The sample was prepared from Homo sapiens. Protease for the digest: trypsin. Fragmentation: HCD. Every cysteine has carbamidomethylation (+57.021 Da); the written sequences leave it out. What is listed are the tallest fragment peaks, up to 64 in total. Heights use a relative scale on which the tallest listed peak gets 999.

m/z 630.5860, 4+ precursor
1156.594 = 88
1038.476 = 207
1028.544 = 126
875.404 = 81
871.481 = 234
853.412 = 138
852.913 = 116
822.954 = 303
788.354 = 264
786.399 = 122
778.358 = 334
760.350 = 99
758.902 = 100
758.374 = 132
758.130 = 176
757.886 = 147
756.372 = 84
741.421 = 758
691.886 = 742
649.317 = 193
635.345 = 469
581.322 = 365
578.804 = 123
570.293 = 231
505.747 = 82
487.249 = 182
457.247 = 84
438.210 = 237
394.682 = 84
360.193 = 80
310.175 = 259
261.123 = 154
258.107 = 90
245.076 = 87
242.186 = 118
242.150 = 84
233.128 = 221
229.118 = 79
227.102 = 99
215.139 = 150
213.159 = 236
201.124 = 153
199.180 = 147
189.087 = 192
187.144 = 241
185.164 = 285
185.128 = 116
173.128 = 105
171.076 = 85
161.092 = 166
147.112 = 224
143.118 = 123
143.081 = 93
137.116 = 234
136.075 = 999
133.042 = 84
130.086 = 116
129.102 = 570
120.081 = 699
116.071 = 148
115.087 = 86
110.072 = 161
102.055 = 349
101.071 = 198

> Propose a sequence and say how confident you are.
LKEYDEPYVLLQNKESLFYK
Match confidence: 99%
Alternative assignments: -

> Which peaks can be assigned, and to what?
147.112 = y1+, 310.175 = y2+, 457.247 = y3+, 786.399 = y6+, 1028.544 = y8+, 1156.594 = y9+, 578.804 = y9++, 635.345 = y10++, 691.886 = y11++, 741.421 = y12++, 822.954 = y13++, 871.481 = y14++, 581.322 = y14+++, 242.186 = b2+, 649.317 = b5+, 778.358 = b6+, 875.404 = b7+, 438.210 = b7++, 1038.476 = b8+, 129.102 = y1-H2O+, 130.086 = y1-NH3+, 570.293 = y9-NH3++, 760.350 = b6-H2O+, 173.128 = int. SL-CO, 185.164 = int. VL-CO, 201.124 = int. SL, 213.159 = int. VL, 227.102 = int. EP, 233.128 = int. PY-CO, 242.150 = int. LQ, 245.076 = int. DE, 261.123 = int. PY, 360.193 = int. PYV, 101.071 = immonium Q, 102.055 = immonium E, 120.081 = immonium F, 136.075 = immonium Y

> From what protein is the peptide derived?
ATP-binding cassette sub-family C member 4 (ABCC4, O15439), residues 1252 to 1271.

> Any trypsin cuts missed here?
The missed-cleavage count is 2, with no cut after K2 and K14.